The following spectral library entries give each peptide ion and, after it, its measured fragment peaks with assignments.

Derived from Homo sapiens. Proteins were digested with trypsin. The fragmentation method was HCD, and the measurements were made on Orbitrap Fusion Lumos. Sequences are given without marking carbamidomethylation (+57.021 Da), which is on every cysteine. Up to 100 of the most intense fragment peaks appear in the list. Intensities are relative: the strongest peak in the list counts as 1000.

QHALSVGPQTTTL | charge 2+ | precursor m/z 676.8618
• 120.081  189
• 127.087  216
• 129.102  167
• 133.043  217
• 136.076  120
• 143.081  124
• 143.118  206
• 155.081  256
• 157.097  252
• 159.092  122
• 171.076  333
• 172.108  113
• 175.119  348
• 185.092  420
• 203.103  242
• 209.095  184
• 215.139  144 y2-H2O
• 224.103  274
• 226.118  398
• 233.149  615 y2
• 242.114  320
• 248.114  136 b2-H2O
• 249.098  351 b2-NH3
• 266.125  199 b2
• 268.129  131
• 283.140  234 internal-GPQ
• 285.156  136
• 286.140  126
• 309.156  196
• 320.136  276 b3-NH3
• 337.162  255 b3
• 339.166  126
• 345.214  129
• 360.199  613
• 366.178  160
• 382.209  177 internal-VGPQ
• 384.188  139 internal-GPQT
• 392.193  127
• 396.188  118
• 405.225  130
• 410.204  182
• 421.194  215
• 432.235  135 b4-H2O
• 433.220  270 b4-NH3
• 449.215  174
• 450.246  167 b4
• 459.744  167 b9++
• 467.225  163
• 472.743  143
• 473.283  313
• 474.231  820
• 492.257  119
• 492.751  170
• 493.245  133
• 497.283  216
• 501.260  267 b10-H2O++
• 502.243  165
• 511.252  137
• 519.267  133 b5-H2O
• 537.277  190 b5
• 542.780  252
• 543.774  116
• 554.304  387
• 556.788  574
• 568.273  162
• 585.299  983
• 592.290  137
• 593.305  147
• 593.802  159
• 596.268  201
• 600.324  134
• 601.311  213
• 602.321  222
• 618.336  411 b6-H2O
• 624.802  243
• 628.815  627
• 633.314  252
• 636.346  340 b6
• 641.337  117
• 659.347  1000
• 668.337  233
• 681.356  114
• 693.368  450 b7
• 695.338  113
• 717.377  127 y7
• 734.358  147
• 758.415  686
• 797.426  144
• 880.451  158
• 887.458  292
• 894.477  159
• 900.467  152 b9-H2O
• 901.459  205 b9-NH3
• 918.478  224 b9
• 944.479  905
• 1015.516  404
• 1086.520  126
• 1112.568  329
• 1169.589  397
• 1256.620  420
Estimated confidence: 0.99

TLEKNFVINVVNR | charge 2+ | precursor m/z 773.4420
• 133.043  44
• 136.075  63
• 143.081  48
• 143.118  50
• 145.097  29
• 147.113  32
• 155.081  60
• 171.076  154
• 171.113  37
• 175.119  91 y1
• 182.081  54
• 183.149  47
• 185.092  43
• 187.071  41
• 187.144  144 a2
• 188.103  30
• 197.129  27 b2-H2O
• 201.123  63
• 212.103  29
• 213.087  30
• 215.139  98 b2
• 226.118  60
• 240.097  27
• 240.134  123
• 241.118  45
• 242.113  30
• 242.150  29
• 258.145  52
• 263.106  338
• 268.129  50
• 270.109  36
• 283.140  35
• 284.124  64
• 284.160  34
• 285.156  45
• 286.139  82
• 293.113  33
• 299.171  28
• 300.118  31
• 341.181  33
• 352.166  50
• 353.219  31
• 354.202  30
• 369.192  32
• 394.173  27
• 400.220  27
• 410.166  31
• 423.137  57
• 428.250  37
• 440.178  46
• 457.204  27
• 458.189  32
• 488.764  54
• 489.265  57
• 501.267  59
• 507.255  30
• 512.197  39
• 525.267  89
• 553.263  31
• 557.219  46
• 586.320  28 b5
• 601.341  70 y5
• 601.851  49 y10++
• 612.307  59
• 666.874  34
• 675.314  77
• 679.460  38
• 707.457  44
• 710.358  34
• 714.425  146 y6
• 738.292  61
• 742.345  39
• 764.927  46 precursor-NH3++
• 790.491  28
• 808.503  165
• 813.493  131 y7
• 822.444  35
• 853.475  52
• 857.436  78
• 930.498  50
• 956.506  32
• 960.562  142 y8
• 969.476  28
• 976.519  1000
• 992.494  29
• 1057.577  32 y9-NH3
• 1074.604  209 y9
• 1091.619  59
• 1105.500  38
• 1146.626  47
• 1168.582  45
• 1189.590  34
• 1202.701  67 y10
• 1225.608  44
• 1235.673  43
• 1252.571  33
• 1261.651  39
• 1331.741  37 y11
• 1349.625  41
• 1364.715  36
Estimated confidence: 0.99

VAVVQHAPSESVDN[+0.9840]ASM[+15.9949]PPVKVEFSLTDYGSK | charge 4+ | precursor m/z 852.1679
• 159.113  100 internal-SV-CO
• 171.076  127
• 171.112  470 b2
• 173.128  99 internal-SL-CO
• 175.119  81
• 178.221  167
• 187.107  75 internal-SV
• 201.123  79 internal-SL
• 225.159  92
• 228.133  77 internal-VQ
• 234.144  72 y2
• 240.134  89
• 242.149  72
• 270.145  74
• 270.181  193 b3
• 283.139  87
• 284.160  92
• 288.155  90
• 291.166  95 y3
• 302.649  72
• 341.182  76
• 419.225  92
• 422.239  100
• 422.273  69 internal-PPVK
• 436.228  115 internal-VQHA
• 440.250  76
• 454.229  350 y4
• 454.264  82
• 494.745  75
• 535.297  149
• 544.279  463 b11-H2O++
• 553.285  128 b11++
• 553.334  80 internal-PVKVE
• 569.258  76 y5
• 596.828  76
• 602.281  111
• 603.286  385
• 606.336  69
• 610.221  67
• 634.368  71 b6
• 647.318  73
• 650.381  80
• 670.304  163 y6
• 705.403  442 b7
• 711.310  84
• 749.358  121
• 783.382  120 y7
• 785.409  83 y14++
• 818.379  70
• 822.389  80
• 833.936  677 y15++
• 834.436  1000 y15++ iso1
• 862.431  88
• 870.422  131 y8
• 901.429  69
• 907.452  134 y16++
• 917.446  102
• 919.467  146
• 928.417  78
• 936.464  74
• 950.970  268 y17++
• 970.456  155 y27+++
• 974.471  147
• 986.485  308 y18++
• 1012.504  144
• 1017.487  128 y9
• 1018.522  147 b10
• 1020.486  127
• 1044.002  300 y19++
• 1044.503  473 y19++ iso1
• 1049.440  79
• 1056.015  98
• 1058.506  81
• 1066.466  68
• 1069.516  375 y20-CH4SO++
• 1070.018  595 y20-CH4SO++ iso1
• 1073.513  81
• 1079.181  127 y30+++
• 1081.540  70
• 1087.548  376 b11-H2O
• 1092.503  150 y20-H2O++
• 1101.514  989 y20++
• 1103.201  141
• 1105.559  315 b11
• 1111.488  81
• 1146.524  124 y10
• 1151.048  135 y21++
• 1163.062  100
• 1192.650  81
• 1195.062  132
• 1195.677  146
• 1213.643  71
• 1245.592  131 y11
• 1319.642  81 b13
• 1343.625  103
• 1351.126  91 y25++
• 1351.634  272 y25++ iso1
• 1373.695  89 y12
• 1569.812  75 y14
• 1666.867  319 y15
Estimated confidence: 0.99

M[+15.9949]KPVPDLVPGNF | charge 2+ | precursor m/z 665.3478
• 120.081  71 imm F
• 129.102  16
• 136.076  27
• 155.081  70 internal-PG
• 166.086  42 y1
• 169.133  17 internal-PV-CO
• 172.072  21 internal-GN
• 173.128  21
• 175.119  11
• 177.102  18
• 184.108  16
• 197.128  18 internal-PV
• 201.123  34
• 205.097  23
• 212.139  31 b2-CH4SO
• 213.087  19 internal-PD
• 234.124  11
• 241.130  38
• 246.076  19
• 251.103  17
• 262.119  13 y2-H2O
• 263.103  67 y2-NH3
• 269.124  278 internal-PGN
• 270.108  180
• 276.137  92 b2
• 279.098  43
• 280.129  128 y2
• 287.135  42
• 298.140  21
• 300.155  10
• 316.151  14
• 320.124  17 y3-NH3
• 326.171  76 internal-PDL
• 337.151  56 y3
• 348.119  14
• 353.219  30
• 366.130  20
• 369.177  14
• 375.206  23
• 387.188  18
• 388.198  30
• 389.182  145
• 394.125  15
• 397.245  34
• 399.167  14
• 399.216  18 b7++
• 409.208  19 internal-PVPD
• 416.193  34 y4-H2O
• 417.177  131 y4-NH3
• 425.240  131 internal-VPDL
• 433.209  11
• 434.204  1000 y4
• 444.265  17 a4
• 455.232  21 b4-NH3
• 463.146  17
• 465.162  14
• 472.259  91 b4
• 481.156  10
• 488.291  14
• 522.292  59 internal-PVPDL
• 526.306  13
• 533.273  29 y5
• 571.327  11
• 572.276  17
• 581.330  22
• 591.314  22
• 593.366  29
• 601.301  11
• 619.346  19
• 621.361  154 internal-PVPDLV
• 636.372  45
• 678.383  12
• 680.337  31
• 682.360  13
• 683.348  16
• 684.340  37 b6
• 700.370  126
• 733.424  15 b7-CH4SO
• 749.456  24
• 759.440  18
• 768.398  12
• 769.427  14 a7
• 777.451  40
• 787.435  36
• 797.423  104 b7
• 804.494  19
• 808.395  62
• 814.484  10
• 815.468  26
• 832.493  190 b8-CH4SO
• 858.434  11 y8
• 868.496  83 a8
• 878.480  32 b8-H2O
• 879.473  23 b8-NH3
• 896.491  554 b8
• 907.463  43
• 1050.563  19 b10
• 1054.535  26
• 1125.567  12
• 1165.596  24
Estimated confidence: 0.95